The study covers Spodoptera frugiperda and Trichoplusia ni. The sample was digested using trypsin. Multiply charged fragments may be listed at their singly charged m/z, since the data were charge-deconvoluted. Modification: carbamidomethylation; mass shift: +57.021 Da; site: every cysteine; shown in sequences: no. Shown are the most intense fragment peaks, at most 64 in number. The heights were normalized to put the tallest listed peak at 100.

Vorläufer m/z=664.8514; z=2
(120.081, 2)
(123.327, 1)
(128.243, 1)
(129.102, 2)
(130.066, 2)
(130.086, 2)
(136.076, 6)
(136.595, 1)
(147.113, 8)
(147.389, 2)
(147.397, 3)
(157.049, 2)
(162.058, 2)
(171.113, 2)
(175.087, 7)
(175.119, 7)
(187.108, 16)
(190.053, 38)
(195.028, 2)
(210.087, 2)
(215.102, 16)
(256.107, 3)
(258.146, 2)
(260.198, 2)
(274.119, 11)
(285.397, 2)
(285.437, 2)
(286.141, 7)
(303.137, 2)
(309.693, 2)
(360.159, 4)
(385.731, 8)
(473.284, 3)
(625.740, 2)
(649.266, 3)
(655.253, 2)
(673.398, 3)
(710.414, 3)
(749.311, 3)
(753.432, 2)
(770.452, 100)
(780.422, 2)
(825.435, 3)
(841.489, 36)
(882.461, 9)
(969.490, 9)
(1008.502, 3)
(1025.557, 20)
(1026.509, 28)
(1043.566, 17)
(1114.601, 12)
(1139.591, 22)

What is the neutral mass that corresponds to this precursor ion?
1327.688 Da, obtained as 2 × (m/z − 1.00728).

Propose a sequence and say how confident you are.
DVAW(ox)APSLGLQR (0.90)

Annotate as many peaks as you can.
  770.452 y7
  841.489 y8
  1025.557 y9-18
  1043.566 y9
  187.108 a2
  215.102 b2
  1114.601 y10
  274.119 internal-AW(ox)
  385.731 y7^2
  175.119 y1
  286.141 b3
  473.284 y4
  673.398 y6
  171.113 internal-VA
  753.432 y7-17
  258.146 a3

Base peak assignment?
The peak at m/z 770.452 comes from y7, that is, the last 7 residues (PSLGLQR), charge 1+.

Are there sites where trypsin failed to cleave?
Zero.